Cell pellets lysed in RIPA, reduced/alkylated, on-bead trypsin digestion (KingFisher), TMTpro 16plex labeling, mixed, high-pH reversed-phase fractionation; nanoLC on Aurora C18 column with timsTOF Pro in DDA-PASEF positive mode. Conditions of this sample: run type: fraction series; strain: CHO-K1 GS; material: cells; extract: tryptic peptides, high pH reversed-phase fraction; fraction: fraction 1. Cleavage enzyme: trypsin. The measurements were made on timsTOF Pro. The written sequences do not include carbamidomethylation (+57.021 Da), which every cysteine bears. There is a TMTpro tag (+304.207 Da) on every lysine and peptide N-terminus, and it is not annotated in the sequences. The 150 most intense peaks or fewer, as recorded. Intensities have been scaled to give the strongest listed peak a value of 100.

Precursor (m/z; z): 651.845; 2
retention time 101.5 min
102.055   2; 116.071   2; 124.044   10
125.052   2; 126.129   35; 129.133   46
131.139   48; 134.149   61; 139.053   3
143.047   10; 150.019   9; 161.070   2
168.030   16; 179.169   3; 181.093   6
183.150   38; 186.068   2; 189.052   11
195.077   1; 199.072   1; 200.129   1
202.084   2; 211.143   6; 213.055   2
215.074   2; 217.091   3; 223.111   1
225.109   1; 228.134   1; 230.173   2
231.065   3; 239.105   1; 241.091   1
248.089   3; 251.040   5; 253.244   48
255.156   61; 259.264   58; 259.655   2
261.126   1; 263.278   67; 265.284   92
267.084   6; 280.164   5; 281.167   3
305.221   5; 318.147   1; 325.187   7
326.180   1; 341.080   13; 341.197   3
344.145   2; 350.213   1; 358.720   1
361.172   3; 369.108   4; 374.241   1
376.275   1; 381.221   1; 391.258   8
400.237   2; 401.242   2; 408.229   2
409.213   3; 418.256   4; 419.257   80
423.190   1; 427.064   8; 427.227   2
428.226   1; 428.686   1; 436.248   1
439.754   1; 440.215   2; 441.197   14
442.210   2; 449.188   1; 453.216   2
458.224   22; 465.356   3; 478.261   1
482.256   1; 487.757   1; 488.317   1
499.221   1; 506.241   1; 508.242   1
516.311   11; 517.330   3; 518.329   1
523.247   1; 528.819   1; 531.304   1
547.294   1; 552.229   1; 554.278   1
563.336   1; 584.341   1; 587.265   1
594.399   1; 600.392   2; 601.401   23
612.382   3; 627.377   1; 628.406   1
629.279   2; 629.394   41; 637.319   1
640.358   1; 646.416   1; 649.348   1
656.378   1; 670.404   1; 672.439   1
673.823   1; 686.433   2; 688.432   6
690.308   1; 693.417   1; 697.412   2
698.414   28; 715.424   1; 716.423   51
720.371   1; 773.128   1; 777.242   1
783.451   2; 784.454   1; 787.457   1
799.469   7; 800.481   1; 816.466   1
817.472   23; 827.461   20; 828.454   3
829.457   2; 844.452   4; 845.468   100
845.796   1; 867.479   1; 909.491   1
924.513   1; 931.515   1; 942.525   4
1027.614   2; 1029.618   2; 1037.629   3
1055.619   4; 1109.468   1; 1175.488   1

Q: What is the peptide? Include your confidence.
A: NPLSEPLND
Match confidence: 0.99
Also possible: n/a

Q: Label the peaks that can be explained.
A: 248.09 -> y2; 361.17 -> y3; 458.22 -> y4; 587.27 -> y5; 419.26 -> b1; 516.31 -> b2; 629.39 -> b3; 716.42 -> b4; 845.47 -> b5; 942.53 -> b6; 344.15 -> y3-NH3; 440.22 -> y4-H2O; 441.20 -> y4-NH3; 698.41 -> b4-H2O; 827.46 -> b5-H2O; 924.51 -> b6-H2O; 391.26 -> a1; 488.32 -> a2; 601.40 -> a3; 688.43 -> a4; 817.47 -> a5; 183.15 -> internal PL-CO; 211.14 -> internal PL; 228.13 -> internal LN; 325.19 -> internal PLN; 102.06 -> Imm-E; 126.13 -> tag reporter; 129.13 -> tag reporter; 131.14 -> tag reporter; 134.15 -> tag reporter

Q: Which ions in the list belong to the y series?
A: y2, y3, y4 and y5.